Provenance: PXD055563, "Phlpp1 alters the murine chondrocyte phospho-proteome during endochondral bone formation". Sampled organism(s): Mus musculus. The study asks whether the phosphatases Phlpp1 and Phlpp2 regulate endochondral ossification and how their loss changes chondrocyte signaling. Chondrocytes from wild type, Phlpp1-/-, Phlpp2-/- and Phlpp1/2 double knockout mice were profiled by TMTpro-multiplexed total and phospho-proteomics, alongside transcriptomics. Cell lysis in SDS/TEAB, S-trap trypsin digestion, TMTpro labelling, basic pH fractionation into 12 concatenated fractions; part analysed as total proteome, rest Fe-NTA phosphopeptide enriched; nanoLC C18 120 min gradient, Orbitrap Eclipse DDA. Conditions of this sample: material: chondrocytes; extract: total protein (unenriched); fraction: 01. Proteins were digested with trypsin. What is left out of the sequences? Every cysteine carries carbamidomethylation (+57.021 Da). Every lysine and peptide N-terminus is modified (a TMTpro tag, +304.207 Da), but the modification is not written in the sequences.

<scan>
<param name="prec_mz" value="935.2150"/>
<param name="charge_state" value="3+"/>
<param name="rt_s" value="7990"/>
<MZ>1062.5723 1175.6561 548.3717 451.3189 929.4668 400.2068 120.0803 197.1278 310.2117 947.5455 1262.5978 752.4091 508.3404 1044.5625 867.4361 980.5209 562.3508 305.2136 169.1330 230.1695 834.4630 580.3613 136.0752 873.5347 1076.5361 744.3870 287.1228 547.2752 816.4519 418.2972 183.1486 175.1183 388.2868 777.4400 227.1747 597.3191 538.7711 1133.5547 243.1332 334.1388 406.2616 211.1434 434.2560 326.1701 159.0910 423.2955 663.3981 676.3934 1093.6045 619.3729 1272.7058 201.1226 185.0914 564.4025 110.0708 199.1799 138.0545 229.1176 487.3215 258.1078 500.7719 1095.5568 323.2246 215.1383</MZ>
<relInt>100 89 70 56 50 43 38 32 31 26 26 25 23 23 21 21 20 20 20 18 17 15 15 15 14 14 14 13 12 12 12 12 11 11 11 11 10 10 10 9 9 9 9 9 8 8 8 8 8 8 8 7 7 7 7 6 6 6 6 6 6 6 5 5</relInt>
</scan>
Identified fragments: b9 1062.5723, b10 1175.6561, y1 451.3189, internal-PV 197.1278, internal-IPV 310.2117, b8 947.5455, y4 752.4091, b9-H2O 1044.5625, y5 867.4361, y6 980.5209, b3 562.3508, whole tag 305.2136, internal-PV-CO 169.1330, b7 834.4630, y2 580.3613, b7-H2O 816.4519, internal-IP-CO 183.1486, b6 777.4400, internal-LL 227.1747, b1 406.2616, internal-IP 211.1434, internal-DIP 326.1701, internal-IPVL 423.2955, b5 676.3934, y7 1093.6045, b4 619.3729, b11 1272.7058, internal-ID-CO 201.1226, internal-LL-CO 199.1799, internal-ID 229.1176
Assignment: TGVGGTGIDIPVLLLLIDGDEK (99%)
Error: -0.3 ppm
Share of listed intensity explained: 55%
Backbone bonds with an ion: 16 of 21
Organism: Mus musculus
Probably mixed in: EYFGQFGEIEAIELPIDPK [z=3] - y2 548.3717, b2 597.3191, y3 663.3981, b3 744.3870, y5 873.5347, b5 929.4668, b6 1076.5361, b7 1133.5547, b8 1262.5978